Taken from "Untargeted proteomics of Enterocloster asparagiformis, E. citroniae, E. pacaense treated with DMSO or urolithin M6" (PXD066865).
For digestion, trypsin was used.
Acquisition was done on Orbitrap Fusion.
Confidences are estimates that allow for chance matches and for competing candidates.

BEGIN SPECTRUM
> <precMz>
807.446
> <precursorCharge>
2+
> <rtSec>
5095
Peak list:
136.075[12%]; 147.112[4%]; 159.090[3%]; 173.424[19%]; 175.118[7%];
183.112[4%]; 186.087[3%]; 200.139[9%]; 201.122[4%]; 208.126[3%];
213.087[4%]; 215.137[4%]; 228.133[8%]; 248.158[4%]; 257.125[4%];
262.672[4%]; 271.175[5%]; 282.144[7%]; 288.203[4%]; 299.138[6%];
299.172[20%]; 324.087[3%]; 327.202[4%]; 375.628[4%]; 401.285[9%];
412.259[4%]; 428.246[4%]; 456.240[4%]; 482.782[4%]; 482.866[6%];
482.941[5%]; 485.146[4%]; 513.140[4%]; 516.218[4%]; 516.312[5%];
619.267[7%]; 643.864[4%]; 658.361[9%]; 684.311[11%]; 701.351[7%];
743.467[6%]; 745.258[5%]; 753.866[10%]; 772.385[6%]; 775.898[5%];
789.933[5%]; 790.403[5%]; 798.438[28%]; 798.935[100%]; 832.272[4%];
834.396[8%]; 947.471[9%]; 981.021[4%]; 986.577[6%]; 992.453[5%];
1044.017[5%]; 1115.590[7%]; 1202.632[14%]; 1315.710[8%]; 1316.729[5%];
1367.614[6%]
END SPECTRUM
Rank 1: QGILSEQDKVDIIR
Conf.: 99%
Next best: -
PTMs: none; Formula: C69H120N20O24; Calculated mass: 1612.8784 Da; Share of listed intensity explained: 51%; Taxon: [Clostridium] asparagiforme; Neutral mass: 1612.877 Da; Order not fixed by the main ion series: Q1-G2, Q7-D8, K9-V10
What each peak is: 175.118 y_1 | 288.203 y_2 | 401.285 y_3 | 516.312 y_4 | 743.467 y_6 | 986.577 y_8 | 1115.590 y_9 | 1202.632 y_10 | 1315.710 y_11 | 658.361 y_11++ | 186.087 b_2 | 299.172 b_3 | 412.259 b_4 | 282.144 b_3-NH3 | 271.175 a_3 | 798.438 p-H2O++ | 798.935 p-NH3++ | 183.112 LS-H2O internal | 201.122 LS internal